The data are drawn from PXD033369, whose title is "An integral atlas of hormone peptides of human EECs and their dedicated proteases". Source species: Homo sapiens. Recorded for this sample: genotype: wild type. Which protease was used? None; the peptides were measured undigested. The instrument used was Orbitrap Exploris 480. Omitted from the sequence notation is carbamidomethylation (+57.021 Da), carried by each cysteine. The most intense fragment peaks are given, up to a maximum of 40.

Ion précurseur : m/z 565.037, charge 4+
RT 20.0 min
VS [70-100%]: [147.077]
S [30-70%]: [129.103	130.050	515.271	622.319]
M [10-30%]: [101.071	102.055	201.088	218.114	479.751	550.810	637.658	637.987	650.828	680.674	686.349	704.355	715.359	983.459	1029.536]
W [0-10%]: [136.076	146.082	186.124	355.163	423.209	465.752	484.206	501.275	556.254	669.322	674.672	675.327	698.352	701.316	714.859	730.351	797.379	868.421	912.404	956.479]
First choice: KGESRSEALAVDGAGKPGAEEAQ, almost certain
Bonds covered: 12 of 22 | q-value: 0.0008 | Protein's organism: Homo sapiens | Precursor neutral mass: 2256.119 Da
Fragment matches:
m/z 147.077: y(1)
m/z 218.114: y(2)
m/z 701.316: y(7)
m/z 186.124: b(2)
m/z 423.209: b(8) 2+
m/z 479.751: b(9) 2+
m/z 1029.536: b(10)
m/z 515.271: b(10) 2+
m/z 622.319: b(12) 2+
m/z 650.828: b(13) 2+
m/z 686.349: b(14) 2+
m/z 714.859: b(15) 2+
m/z 637.658: b(20) 3+
m/z 680.674: b(21) 3+
m/z 704.355: b(22) 3+
m/z 130.050: y(1)-NH3
m/z 201.088: y(2)-NH3
m/z 868.421: y(9)-H2O
m/z 556.254: y(12)-H2O 2+
m/z 355.163: int. PGAE
m/z 484.206: int. PGAEE
m/z 101.071: immonium Q
m/z 102.055: immonium E
m/z 637.987: b(20) 3+ iso1
m/z 715.359: b(15) 2+ iso1